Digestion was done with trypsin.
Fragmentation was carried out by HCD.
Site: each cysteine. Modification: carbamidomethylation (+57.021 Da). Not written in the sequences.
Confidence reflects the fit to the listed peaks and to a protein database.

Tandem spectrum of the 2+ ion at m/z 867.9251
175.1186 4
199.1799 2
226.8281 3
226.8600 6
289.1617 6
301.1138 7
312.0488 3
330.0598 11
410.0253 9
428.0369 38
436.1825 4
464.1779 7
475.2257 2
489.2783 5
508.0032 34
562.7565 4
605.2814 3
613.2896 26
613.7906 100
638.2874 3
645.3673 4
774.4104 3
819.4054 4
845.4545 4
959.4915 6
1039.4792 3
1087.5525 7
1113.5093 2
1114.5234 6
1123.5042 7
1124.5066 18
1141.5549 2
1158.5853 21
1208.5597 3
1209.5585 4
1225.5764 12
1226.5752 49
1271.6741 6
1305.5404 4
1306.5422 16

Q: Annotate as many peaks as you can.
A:
y(1) +R	175.1186
y(2) +N	289.1617
y(4) +TV	489.2783
y(6) +GV	645.3673
y(7) +E	774.4104
y(8) +A	845.4545
y(9) +N	959.4915
y(10) +Q	1087.5525
y(11) +A	1158.5853
y(12) +I	1271.6741
b(3) +DAN	301.1138
b(4) +Y	464.1779
y(11)-NH3	1141.5549
a(4)	436.1825

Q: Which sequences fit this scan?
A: DANYIAQNAEGVTVNR, firm, 99%

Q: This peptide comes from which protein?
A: Formate dehydrogenase-O major subunit (fdoG, P32176), residues 142 to 157.

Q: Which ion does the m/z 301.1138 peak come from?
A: m/z: 301.1138 | Ion: b(3) | Description: the first 3 residues (DAN), charge 1+

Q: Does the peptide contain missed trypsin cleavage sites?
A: None.